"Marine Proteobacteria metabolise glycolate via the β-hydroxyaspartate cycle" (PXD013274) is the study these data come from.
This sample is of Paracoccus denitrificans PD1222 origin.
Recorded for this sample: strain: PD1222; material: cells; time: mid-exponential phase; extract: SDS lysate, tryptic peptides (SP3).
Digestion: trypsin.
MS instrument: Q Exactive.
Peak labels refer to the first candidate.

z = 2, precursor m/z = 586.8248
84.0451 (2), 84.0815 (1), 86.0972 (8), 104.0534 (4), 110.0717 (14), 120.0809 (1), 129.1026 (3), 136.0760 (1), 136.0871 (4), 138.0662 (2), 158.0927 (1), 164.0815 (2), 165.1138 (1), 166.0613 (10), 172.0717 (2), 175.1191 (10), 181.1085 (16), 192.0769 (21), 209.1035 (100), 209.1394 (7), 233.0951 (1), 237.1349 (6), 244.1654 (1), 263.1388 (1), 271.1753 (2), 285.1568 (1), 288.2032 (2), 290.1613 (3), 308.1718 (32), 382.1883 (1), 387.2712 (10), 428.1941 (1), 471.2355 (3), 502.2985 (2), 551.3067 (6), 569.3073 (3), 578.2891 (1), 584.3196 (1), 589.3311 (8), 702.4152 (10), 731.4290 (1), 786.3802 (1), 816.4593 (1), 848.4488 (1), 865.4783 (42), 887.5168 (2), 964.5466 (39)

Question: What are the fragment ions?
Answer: 175.1191 y1 +R, 288.2032 y2 +L, 387.2712 y3 +V, 502.2985 y4 +D, 589.3311 y5 +S, 702.4152 y6 +L, 865.4783 y7 +Y, 964.5466 y8 +V, 551.3067 y9 2+ +H, 209.1035 b2 +AH, 308.1718 b3 +V, 471.2355 b4 +Y, 584.3196 b5 +L, 786.3802 b7 +SD, 158.0927 y1-NH3, 271.1753 y2-NH3, 848.4488 y7-NH3, 290.1613 b3-H2O, 181.1085 a2, 209.1394 HV-CO internal, 237.1349 HV internal, 263.1388 VY internal, 86.0972 imm(L/I), 110.0717 imm(H), 136.0760 imm(Y)

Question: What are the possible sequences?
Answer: {"AHVYLSDVLR": "99%"}